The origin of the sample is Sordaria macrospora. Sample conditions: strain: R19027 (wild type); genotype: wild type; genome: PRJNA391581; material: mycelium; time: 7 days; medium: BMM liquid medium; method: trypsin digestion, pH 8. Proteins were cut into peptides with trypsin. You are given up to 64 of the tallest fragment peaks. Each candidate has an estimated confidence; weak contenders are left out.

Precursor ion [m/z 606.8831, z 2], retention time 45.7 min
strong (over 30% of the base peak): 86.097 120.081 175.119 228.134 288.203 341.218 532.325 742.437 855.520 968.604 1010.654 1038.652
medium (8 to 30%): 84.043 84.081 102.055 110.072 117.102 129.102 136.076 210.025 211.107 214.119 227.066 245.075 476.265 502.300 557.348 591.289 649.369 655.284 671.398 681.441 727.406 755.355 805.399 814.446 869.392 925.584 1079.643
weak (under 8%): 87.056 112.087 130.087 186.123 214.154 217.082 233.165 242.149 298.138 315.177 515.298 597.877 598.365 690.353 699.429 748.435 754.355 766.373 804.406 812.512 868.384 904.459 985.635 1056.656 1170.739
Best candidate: VQLLARPFIR - firm, 99%
Modified residues: none | Monoisotopic mass: 1211.7503 Da | Explained intensity: 65% | From protein: HECT-type E3 ubiquitin transferase (SMACR_06263, A0A8S8ZDN5) | Species: Sordaria macrospora | Order not shown by the fragments: L4-R6, P7-F8
Identified fragments: y1 175.12; b2 228.13; y8-NH3 968.60; y7-NH3 855.52; immonium L/I 86.10; y2 288.20; y6-NH3 742.44; a9 1010.65; b9 1038.65; y4 532.33; immonium F 120.08; b3 341.22; b2-NH3 211.11; b6 681.44; y9++ 557.35; y5-NH3 671.40; immonium Q-NH3 84.04; immonium R-NH3 112.09; y8 985.64; parent-NH3++ 598.37; parent-H2O++ 597.88; internal-QL 242.15; y4-NH3 515.30; internal-QL-CO 214.15